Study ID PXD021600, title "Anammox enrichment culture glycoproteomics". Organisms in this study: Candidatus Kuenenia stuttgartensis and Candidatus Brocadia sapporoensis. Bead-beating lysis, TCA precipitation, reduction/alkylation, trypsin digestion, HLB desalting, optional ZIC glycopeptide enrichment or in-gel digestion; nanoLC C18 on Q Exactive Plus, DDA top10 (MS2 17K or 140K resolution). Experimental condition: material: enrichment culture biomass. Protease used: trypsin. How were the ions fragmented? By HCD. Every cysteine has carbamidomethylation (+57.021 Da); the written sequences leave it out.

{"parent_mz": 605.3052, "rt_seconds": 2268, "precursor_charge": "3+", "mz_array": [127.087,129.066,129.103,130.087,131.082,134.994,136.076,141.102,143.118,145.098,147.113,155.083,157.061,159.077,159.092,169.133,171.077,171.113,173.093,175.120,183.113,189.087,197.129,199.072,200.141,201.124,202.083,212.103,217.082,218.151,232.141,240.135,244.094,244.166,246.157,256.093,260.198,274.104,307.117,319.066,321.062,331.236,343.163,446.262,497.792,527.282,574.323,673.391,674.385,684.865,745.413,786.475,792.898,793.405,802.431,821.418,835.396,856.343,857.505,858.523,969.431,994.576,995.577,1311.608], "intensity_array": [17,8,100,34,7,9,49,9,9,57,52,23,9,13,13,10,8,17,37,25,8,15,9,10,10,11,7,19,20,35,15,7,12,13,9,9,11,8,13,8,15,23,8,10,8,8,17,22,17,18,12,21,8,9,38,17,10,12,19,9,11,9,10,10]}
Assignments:
y1-H2O 129.10
y1-NH3 130.09
a2 145.10
y1 147.11
b2-H2O 155.08
b2 173.09
y2-H2O 200.14
y2-NH3 201.12
b3-H2O 212.10
y2 218.15
int. GAD 244.09
int. GSE-H2O 256.09
int. GSE 274.10
y3 331.24
int. VGAD 343.16
y4 446.26
y10^2 497.79
y6 574.32
y7 673.39
y14^2 684.87
y8 786.48
y16^2 792.90
y16^2 isotope 793.41
y17^2 821.42
y9 857.51
y10 994.58
y10 isotope 995.58
Leading candidate: ATGSESEGTHAIVGADLAK
Certainty: toss-up
Competing matches: ATGSESEGTHALVGADLAK (toss-up)
Leucine and isoleucine cannot be told apart here.
Precursor neutral mass: 1812.894 Da